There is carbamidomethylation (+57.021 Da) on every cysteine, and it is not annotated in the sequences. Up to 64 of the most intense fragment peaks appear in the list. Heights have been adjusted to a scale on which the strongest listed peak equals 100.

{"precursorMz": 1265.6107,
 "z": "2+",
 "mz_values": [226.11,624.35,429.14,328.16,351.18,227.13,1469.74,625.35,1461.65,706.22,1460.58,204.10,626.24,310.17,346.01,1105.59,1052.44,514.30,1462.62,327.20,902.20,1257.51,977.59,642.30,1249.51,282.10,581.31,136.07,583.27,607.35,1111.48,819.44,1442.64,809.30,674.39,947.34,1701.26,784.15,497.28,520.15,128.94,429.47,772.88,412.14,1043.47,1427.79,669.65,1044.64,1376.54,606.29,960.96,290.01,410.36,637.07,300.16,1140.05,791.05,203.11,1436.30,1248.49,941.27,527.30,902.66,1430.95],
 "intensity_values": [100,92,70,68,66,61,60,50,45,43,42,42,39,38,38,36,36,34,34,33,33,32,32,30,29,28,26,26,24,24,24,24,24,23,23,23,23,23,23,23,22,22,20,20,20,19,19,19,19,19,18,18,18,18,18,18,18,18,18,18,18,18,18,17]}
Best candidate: (ac)-TTTTPKPTTVPDFCEGIQYFGK - fairly confident, 90%
Theoretical neutral mass: 2529.2097 Da
Precursor error: -1.1 ppm
Bond coverage: 7 of 21
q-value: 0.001
Source protein: Transketolase, central region (Tery_4645, Q10VV8)
Position in protein: 2-23
Marked peaks:
* 136.07 = imm. Y
* 204.10 = y2
* 328.16 = b3-H2O
* 346.01 = b3
* 351.18 = y3
* 429.14 = b4-H2O
* 497.28 = y4-NH3
* 514.30 = y4
* 624.35 = y5-H2O
* 642.30 = y5
* 1052.44 = b10-H2O
* 1248.49 = y10
* 1257.51 = precursor-NH3^2+
* 1442.64 = y12-H2O
* 1460.58 = y12
* 1461.65 = y12 isotope

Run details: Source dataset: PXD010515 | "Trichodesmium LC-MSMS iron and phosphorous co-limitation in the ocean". The analysed material came from Trichodesmium erythraeum IMS101. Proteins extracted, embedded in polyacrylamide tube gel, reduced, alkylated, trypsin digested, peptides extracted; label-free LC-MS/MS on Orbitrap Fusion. Conditions of this sample: strain: IMS101. The peptides come from proteins digested with trypsin. Analysis was carried out on Orbitrap Fusion. Fragment m/z values are accurate only to about 0.5.